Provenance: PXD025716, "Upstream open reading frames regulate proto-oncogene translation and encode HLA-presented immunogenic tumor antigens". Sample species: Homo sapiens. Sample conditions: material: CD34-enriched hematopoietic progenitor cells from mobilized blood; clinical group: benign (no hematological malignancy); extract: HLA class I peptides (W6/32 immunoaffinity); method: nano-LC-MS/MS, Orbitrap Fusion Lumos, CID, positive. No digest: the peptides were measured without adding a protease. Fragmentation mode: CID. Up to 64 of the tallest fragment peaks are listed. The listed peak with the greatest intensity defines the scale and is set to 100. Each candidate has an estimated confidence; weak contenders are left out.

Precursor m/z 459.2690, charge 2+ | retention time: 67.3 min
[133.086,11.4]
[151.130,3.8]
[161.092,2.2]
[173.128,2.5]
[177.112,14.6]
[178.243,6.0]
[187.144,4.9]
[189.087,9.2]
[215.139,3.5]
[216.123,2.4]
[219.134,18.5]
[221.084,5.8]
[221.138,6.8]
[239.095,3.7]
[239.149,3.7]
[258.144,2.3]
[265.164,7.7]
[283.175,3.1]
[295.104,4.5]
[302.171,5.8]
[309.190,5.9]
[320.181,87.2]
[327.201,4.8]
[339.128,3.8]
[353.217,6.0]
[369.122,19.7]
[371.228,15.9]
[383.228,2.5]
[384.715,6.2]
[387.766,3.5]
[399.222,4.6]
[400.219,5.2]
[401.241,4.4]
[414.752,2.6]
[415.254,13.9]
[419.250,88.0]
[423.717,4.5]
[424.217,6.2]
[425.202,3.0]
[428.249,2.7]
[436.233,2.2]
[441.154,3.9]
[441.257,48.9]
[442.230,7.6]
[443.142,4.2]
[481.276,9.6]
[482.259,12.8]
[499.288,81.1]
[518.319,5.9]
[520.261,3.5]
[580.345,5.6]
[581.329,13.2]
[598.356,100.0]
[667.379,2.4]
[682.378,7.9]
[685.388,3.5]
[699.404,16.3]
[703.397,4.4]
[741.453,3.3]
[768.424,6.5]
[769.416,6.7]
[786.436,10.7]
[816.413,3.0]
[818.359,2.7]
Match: TLANVVTSL (0.99)
Calculated mass: 916.5229 Da | Error: +0.5 ppm | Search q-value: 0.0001 | Measured neutral mass: 916.523 Da
Marked peaks: TS-CO internal = 161.09, a2+ = 187.14, TS internal = 189.09, b2+ = 215.14, y2+ = 219.13, y3-H2O+ = 302.17, y3+ = 320.18, b4+ = 400.22, y4-H2O+ = 401.24, y4+ = 419.25, b5-H2O+ = 481.28, b5-NH3+ = 482.26, b5+ = 499.29, y5+ = 518.32, b6-H2O+ = 580.35, b6-NH3+ = 581.33, b6+ = 598.36, b7-NH3+ = 682.38, y7-H2O+ = 685.39, b7+ = 699.40, y7+ = 703.40, b8-H2O+ = 768.42, b8-NH3+ = 769.42, b8+ = 786.44